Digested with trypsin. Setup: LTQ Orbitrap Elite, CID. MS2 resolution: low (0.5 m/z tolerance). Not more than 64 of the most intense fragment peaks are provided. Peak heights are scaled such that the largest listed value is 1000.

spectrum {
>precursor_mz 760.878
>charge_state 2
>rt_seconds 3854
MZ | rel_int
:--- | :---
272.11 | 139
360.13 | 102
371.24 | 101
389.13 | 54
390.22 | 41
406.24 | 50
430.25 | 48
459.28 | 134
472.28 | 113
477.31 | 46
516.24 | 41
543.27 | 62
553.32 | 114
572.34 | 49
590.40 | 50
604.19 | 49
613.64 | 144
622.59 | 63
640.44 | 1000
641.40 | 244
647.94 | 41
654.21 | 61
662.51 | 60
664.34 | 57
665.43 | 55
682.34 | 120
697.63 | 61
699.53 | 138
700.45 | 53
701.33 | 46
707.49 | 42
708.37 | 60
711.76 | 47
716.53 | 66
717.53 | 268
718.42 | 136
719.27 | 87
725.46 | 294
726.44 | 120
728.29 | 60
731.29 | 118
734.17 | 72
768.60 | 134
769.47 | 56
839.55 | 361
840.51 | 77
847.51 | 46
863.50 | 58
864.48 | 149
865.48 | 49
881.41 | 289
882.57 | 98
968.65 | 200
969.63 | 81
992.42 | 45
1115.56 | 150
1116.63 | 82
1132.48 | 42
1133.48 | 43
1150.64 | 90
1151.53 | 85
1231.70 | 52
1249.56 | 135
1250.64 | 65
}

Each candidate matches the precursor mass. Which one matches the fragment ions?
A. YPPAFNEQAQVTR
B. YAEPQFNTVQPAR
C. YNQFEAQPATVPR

Answer: C
Matched fragment ions of the b and y series: 0 for A, 0 for B and 16 for C.

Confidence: 0.99
Identified fragments: 272.11 is y2, 371.24 is y3, 389.13 is b3-NH3, 406.24 is b3, 472.28 is y4, 543.27 is y5, 553.32 is b4, 640.44 is y6, 641.40 is y6 isotope, 654.21 is a5, 664.34 is b5-H2O, 682.34 is b5, 768.60 is y7, 769.47 is y7 isotope, 839.55 is y8, 840.51 is y8 isotope, 863.50 is b7-H2O, 864.48 is b7-NH3, 865.48 is b7-NH3 isotope, 881.41 is b7, 882.57 is b7 isotope, 968.65 is y9, 969.63 is y9 isotope, 1115.56 is y10, 1116.63 is y10 isotope, 1132.48 is b10-H2O, 1133.48 is b10-NH3, 1150.64 is b10, 1231.70 is b11-H2O, 1249.56 is b11, 1250.64 is b11 isotope